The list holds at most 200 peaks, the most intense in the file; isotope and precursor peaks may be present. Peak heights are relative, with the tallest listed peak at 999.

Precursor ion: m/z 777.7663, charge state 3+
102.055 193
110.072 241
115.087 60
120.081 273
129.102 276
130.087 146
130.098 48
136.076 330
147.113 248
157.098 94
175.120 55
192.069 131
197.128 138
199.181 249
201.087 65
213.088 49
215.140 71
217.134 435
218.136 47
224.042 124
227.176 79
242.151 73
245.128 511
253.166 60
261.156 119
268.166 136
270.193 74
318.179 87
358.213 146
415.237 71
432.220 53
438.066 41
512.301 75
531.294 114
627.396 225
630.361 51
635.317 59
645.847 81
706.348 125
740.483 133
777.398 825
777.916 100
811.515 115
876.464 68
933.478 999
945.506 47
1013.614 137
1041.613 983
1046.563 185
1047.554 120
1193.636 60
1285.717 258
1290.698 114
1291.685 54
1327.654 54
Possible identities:
1. IRPFIIATEPFLGVAASHTYK: almost certain
Calculated monoisotopic mass: 2330.2787 Da
Protein: Branched-chain-amino-acid aminotransferase 2 (ilvK, P39576)
Organism: Bacillus subtilis
Neutral mass: 2330.277 Da
Cleavage: one end was not made by the enzyme
Order not shown by the fragments: I1-R2, P3-I5, T8-E9, V14-A15, S17-Y20
Explained peaks:
mz,ion
933.478,y9
1041.613,b9
245.128,internal-PF
217.134,internal-PF-CO
136.076,immonium Y
129.102,y1-H2O
120.081,immonium F
1285.717,b11
199.181,internal-II-CO
147.113,y1
110.072,immonium H
627.396,b5
102.055,immonium E
1046.563,y10
130.087,y1-NH3
358.213,internal-PFI
1013.614,a9
740.483,b6
706.348,y6
811.515,b7
1290.698,y12
157.098,internal-GV
318.179,internal-FLG
645.847,y12++
227.176,internal-II
512.301,b9-H2O++
270.193,b2
242.151,internal-VAA
415.237,internal-PFLG
876.464,y8
1193.636,y11
253.166,b2-NH3
635.317,y5
175.120,b3-H2O++
218.136,internal-PF-CO isotope

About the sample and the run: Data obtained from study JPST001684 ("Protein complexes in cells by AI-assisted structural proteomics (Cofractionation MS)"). The sample comes from Bacillus subtilis subsp. subtilis str. 168. Protease: trypsin. Note that the instrument was Q Exactive.